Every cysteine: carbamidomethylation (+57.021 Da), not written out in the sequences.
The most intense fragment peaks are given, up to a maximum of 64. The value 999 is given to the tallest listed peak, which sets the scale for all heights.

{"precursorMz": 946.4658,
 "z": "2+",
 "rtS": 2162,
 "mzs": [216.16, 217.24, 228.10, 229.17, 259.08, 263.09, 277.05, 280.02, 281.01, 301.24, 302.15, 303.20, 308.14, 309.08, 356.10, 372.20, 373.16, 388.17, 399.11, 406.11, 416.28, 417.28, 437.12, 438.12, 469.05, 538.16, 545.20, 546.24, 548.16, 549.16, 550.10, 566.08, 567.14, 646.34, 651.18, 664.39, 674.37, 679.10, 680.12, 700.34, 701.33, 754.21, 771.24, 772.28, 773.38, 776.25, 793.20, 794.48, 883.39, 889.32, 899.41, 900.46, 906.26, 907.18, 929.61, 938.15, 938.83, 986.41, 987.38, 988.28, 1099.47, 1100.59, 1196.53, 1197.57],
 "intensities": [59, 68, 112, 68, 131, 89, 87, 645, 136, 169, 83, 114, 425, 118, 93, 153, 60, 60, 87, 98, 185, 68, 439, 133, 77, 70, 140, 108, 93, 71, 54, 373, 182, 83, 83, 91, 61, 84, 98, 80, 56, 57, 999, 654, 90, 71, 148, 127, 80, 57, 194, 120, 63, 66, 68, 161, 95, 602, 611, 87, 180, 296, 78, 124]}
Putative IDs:
1. CFEELNISKPEEIQR, probability 99%
Elemental formula: C81H130N22O28S
Precursor mass error: +1.3 ppm
Backbone bonds with an ion: 11 of 14
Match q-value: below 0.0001
Protein's organism: Bacillus subtilis
Order not shown by the fragments: C1-F2, P10-E11, Q14-R15
Peak annotations: y6 = 771.24; a2 = 280.02; y8 = 986.41; b3 = 437.12; b2 = 308.14; b4 = 566.08; y7 = 899.41; y3 = 416.28; b4 13C = 567.14; y9 = 1099.47; b6 = 793.20; y4 = 545.20; b3 13C = 438.12; y7 13C = 900.46; y2 = 303.20; b4-18 = 548.16; y3-17 = 399.11; b5 = 679.10; a5 = 651.18; y10-17 = 1196.53; b6-17 = 776.25; a4 = 538.16; y3 13C = 417.28; b7 = 906.26; b7-17 = 889.32; y6-17 = 754.21

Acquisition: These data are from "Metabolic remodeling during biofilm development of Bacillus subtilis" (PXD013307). Species: Bacillus subtilis subsp. subtilis NCIB 3610 = ATCC 6051 = DSM 10. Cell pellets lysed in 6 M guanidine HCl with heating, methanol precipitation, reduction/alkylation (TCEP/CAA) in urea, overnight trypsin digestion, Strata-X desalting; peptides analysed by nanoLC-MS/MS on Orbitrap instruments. The sample: strain: NCIB 3610; material: pellicle biofilm cells; time: 28 h. The digestion used trypsin. Peptides were fragmented with HCD. Fragment tolerance: 0.5 m/z.